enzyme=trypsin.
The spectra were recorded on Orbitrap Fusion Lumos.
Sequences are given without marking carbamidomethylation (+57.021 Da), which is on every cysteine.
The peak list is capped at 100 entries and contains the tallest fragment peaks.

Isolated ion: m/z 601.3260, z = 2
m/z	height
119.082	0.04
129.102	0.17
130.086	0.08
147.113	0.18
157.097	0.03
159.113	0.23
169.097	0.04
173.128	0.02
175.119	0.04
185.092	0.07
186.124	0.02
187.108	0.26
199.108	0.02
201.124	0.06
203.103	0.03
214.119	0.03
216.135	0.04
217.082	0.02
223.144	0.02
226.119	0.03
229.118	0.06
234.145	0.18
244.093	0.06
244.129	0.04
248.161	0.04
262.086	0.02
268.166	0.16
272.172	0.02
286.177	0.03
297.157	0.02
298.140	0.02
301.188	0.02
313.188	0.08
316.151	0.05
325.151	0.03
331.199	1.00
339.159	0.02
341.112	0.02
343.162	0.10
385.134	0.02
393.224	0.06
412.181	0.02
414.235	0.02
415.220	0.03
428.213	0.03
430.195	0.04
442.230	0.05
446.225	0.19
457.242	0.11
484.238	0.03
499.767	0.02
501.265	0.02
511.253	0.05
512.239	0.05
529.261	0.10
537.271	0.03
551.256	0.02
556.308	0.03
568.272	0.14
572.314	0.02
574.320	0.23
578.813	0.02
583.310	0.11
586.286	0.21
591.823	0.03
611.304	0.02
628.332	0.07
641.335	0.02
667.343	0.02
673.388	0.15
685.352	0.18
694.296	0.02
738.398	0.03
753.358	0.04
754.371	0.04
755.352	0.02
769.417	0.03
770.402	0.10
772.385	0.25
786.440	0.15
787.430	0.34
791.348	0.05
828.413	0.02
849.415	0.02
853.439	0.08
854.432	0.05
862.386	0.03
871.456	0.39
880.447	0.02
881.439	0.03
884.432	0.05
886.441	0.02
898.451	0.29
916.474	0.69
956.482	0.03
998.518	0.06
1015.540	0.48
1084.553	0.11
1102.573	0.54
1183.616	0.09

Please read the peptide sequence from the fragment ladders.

From precursor m/z 601.3260 and charge 2+, the neutral mass comes to 1200.637 Da.

Take water plus a proton (19.018) as the start and read the y series from the C-terminus:
y1 147.113: +128.095 = K
y2 234.145: +87.032 = S
y3 331.199: +97.054 = P
y4 446.225: +115.026 = D
y5 574.320: +128.095 = K
y6 673.388: +99.068 = V
y7 787.430: +114.042 = N
y8 916.474: +129.044 = E
y9 1015.540: +99.066 = V
y10 1102.573: +87.033 = S
The last y ion falls 99.07 short of MH+, which corresponds to V

In the b series, reading runs from the N-terminus and begins at a proton (1.007):
b2 187.108: +186.101 = a gap that may be S + V (this step gives no order)
b3 286.177: +99.069 = V
b4 415.220: +129.043 = E
b5 529.261: +114.041 = N
b6 628.332: +99.071 = V
b8 871.456: +243.124 = a gap that may be D + K, or R + S (this step gives no order)
Last b ion to whole peptide (MH+, less water): 312.18 = a stretch that the mass alone does not identify

The peptide in the match is VSVENVKDPSK, at 1200.635 Da by calculation.

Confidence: secure
Labelled peaks: y1-H2O (129.102), y1-NH3 (130.086), y1 (147.113), int. PS-CO (157.097), a2 (159.113), b2-H2O (169.097), int. PS (185.092), int. NV-CO (186.124), b2 (187.108), int. VE-CO (201.124), int. NV (214.119), y2-H2O (216.135), int. VE (229.118), y2 (234.145), int. EN (244.093), int. KD (244.129), b3-H2O (268.166), b3 (286.177), int. SVE-H2O (298.140), y3-H2O (313.188), int. SVE (316.151), int. VEN-H2O (325.151), y3 (331.199), int. VEN (343.162), b4 (415.220), y4-H2O (428.213), int. SVEN (430.195), int. VENV (442.230), y4 (446.225), int. NVKD (457.242), a5 (501.265), b5-H2O (511.253), b5-NH3 (512.239), b5 (529.261), y5-H2O (556.308), y5 (574.320), b6-NH3 (611.304), b6 (628.332), y6 (673.388), y7-H2O (769.417), y7-NH3 (770.402), y7 (787.430), b8-H2O (853.439), b8-NH3 (854.432), b8 (871.456), y8 (916.474), y9-NH3 (998.518), y9 (1015.540), y10 (1102.573)